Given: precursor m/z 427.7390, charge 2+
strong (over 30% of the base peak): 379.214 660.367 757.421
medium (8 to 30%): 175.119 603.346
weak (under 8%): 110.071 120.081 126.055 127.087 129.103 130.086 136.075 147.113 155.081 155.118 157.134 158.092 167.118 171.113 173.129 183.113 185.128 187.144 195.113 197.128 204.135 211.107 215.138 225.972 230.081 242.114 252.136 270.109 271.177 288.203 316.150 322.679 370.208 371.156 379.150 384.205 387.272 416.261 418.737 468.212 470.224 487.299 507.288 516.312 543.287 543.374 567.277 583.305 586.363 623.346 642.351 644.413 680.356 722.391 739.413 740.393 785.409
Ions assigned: 757.421 y7; 379.214 y7^2; 660.367 y6; 175.119 y1; 603.346 y5; 370.208 y7-H2O^2; 155.081 internal PG; 387.272 y3; 740.393 y7-NH3; 195.113 b2; 242.114 internal PGS; 567.277 b6; 516.312 y4; 127.087 internal PG-CO; 167.118 a2; 680.356 b7; 470.224 internal PGSEV; 288.203 y2; 418.737 prec-H2O^2; 739.413 y7-H2O; 371.156 internal PGSE; 316.150 internal SEV; 158.092 y1-NH3; 468.212 b5; 642.351 y6-H2O; 252.136 b3; 271.177 y2-NH3; 583.305 internal PGSEVI
Possible sequences: {"PPGSEVIR": 0.99}
Chemical formula: C37H63N11O12 | Calculated monoisotopic mass: 853.4658 Da | Mass error: -2.7 ppm | Explained intensity: 81% | Backbone bonds with an ion: 7 of 7 | Specificity: one end was not made by the enzyme

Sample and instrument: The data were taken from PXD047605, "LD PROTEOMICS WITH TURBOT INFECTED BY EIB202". Species: Scophthalmus maximus. enzyme=trypsin. MS2 spectra: HCD, acquired on Q Exactive HF.